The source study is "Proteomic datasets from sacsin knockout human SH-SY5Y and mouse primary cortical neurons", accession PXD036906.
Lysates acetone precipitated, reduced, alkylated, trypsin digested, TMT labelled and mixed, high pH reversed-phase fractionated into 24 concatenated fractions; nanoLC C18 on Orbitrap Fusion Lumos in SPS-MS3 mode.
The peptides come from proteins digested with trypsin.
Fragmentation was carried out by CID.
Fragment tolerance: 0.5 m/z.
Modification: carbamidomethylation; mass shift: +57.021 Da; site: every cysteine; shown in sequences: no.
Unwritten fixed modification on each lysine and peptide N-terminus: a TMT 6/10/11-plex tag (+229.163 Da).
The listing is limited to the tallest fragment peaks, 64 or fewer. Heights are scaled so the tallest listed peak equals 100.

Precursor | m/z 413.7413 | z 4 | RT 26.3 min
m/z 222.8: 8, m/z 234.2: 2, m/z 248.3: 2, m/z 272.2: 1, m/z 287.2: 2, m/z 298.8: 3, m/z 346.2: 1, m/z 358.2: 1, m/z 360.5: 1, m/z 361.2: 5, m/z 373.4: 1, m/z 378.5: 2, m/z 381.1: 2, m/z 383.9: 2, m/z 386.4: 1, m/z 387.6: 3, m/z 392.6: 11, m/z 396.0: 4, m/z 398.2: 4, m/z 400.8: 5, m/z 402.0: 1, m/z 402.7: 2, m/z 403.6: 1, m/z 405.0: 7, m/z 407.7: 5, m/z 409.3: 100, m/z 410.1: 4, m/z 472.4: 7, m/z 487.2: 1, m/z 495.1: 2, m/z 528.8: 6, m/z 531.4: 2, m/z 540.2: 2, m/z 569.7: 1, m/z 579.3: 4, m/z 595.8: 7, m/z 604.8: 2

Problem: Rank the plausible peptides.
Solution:
* QHTLLQEELRR (95%)

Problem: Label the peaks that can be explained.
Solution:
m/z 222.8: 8 ?, m/z 234.2: 2 ?, m/z 248.3: 2 b(2) 2+, m/z 272.2: 1 ?, m/z 287.2: 2 ?, m/z 298.8: 3 b(3) 2+, m/z 346.2: 1 ?, m/z 358.2: 1 ?, m/z 360.5: 1 ?, m/z 361.2: 5 ?, m/z 373.4: 1 ?, m/z 378.5: 2 ?, m/z 381.1: 2 ?, m/z 383.9: 2 ?, m/z 386.4: 1 ?, m/z 387.6: 3 ?, m/z 392.6: 11 ?, m/z 396.0: 4 ?, m/z 398.2: 4 ?, m/z 400.8: 5 ?, m/z 402.0: 1 ?, m/z 402.7: 2 ?, m/z 403.6: 1 ?, m/z 405.0: 7 ?, m/z 407.7: 5 ?, m/z 409.3: 100 p-H2O 4+, m/z 410.1: 4 ?, m/z 472.4: 7 y(7) 2+, m/z 487.2: 1 ?, m/z 495.1: 2 ?, m/z 528.8: 6 y(8) 2+, m/z 531.4: 2 ?, m/z 540.2: 2 ?, m/z 569.7: 1 ?, m/z 579.3: 4 ?, m/z 595.8: 7 ?, m/z 604.8: 2 ?

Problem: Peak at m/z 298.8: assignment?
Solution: The peak at m/z 298.8 is b(3) 2+: the first 3 residues (QHT), charge 2+.

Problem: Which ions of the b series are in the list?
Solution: b2 and b3.